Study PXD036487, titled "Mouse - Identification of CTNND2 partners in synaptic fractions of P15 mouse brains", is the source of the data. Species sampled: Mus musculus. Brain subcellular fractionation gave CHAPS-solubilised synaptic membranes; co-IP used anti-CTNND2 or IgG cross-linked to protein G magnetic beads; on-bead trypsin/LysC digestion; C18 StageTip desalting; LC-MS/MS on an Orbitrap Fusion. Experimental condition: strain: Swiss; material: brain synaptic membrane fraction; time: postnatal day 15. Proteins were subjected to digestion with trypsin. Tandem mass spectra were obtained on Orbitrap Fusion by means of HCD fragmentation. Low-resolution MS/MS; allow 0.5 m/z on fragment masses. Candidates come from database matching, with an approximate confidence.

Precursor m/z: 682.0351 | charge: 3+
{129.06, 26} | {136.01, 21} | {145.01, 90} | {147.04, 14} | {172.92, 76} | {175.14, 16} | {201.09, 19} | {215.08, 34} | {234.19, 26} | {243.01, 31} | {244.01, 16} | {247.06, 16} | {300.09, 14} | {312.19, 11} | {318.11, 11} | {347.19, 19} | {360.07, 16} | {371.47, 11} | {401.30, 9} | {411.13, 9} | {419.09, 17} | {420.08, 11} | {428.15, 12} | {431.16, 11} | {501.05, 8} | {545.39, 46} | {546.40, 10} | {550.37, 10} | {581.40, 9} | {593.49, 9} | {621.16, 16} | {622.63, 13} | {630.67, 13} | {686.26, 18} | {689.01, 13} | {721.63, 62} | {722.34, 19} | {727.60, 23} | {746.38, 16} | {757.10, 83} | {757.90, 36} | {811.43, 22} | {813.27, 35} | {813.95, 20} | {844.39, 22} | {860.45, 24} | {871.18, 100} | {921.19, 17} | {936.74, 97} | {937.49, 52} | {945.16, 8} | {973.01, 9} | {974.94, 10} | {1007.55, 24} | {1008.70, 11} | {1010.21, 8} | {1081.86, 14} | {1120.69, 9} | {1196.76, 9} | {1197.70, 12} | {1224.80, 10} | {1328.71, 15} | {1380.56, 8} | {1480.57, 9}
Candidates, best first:
1. TAMDLAAEQLRLWPTLSK - 0.99
Modified residues: none | Calculated mass: 2043.0823 Da | Precursor mass error: +0.6 ppm | Bonds covered: 13 of 17 | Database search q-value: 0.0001 | Protein match: Myotubularin-related protein 13 (Sbf2, E9PXF8) | Residues: 710-727 | Species: Mus musculus
Peak assignments:
mz,ion
129.06,y1-H2O
145.01,a2
147.04,y1
172.92,b2
234.19,y2
347.19,y3
419.09,b4
431.16,y4-NH3
501.05,y8++
545.39,y5
546.40,y5 M+1
621.16,y10++
686.26,y11++
721.63,y12++
757.10,y13++
813.27,y14++
844.39,y7
871.18,y15++
936.74,y16++